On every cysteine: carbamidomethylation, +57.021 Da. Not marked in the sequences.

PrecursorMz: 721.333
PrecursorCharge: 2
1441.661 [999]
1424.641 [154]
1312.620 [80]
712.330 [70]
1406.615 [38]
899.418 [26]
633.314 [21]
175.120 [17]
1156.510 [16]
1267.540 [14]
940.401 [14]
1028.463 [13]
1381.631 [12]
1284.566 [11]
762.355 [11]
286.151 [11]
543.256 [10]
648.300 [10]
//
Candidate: ERQEHEMVNNR (confidence 0.99)
Mods: none
Matched intensity: 86%
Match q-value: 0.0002
Neutral mass: 1440.651 Da
Residues whose order the peaks leave open: V8-N10
Fragment matches: y1 = 175.120, b2 = 286.151, b4 = 543.256, y5 = 633.314, y10-17(2+) = 648.300, p-18(2+) = 712.330, y6 = 762.355, y7 = 899.418, b7 = 940.401, y8 = 1028.463, y9 = 1156.510, b10 = 1267.540, y10 = 1312.620, p = 1441.661

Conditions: The sample under study is from Streptomyces rimosus subsp. rimosus. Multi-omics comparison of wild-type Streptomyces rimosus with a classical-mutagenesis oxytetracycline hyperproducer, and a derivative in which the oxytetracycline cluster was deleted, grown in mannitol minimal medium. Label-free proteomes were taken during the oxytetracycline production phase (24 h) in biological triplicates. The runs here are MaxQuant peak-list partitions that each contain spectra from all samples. The sample: material: cells. The proteins had been digested by trypsin. Mass spectrometer: Q Exactive HF. Fragment peaks have been charge-reduced to 1+ wherever their charge could be determined.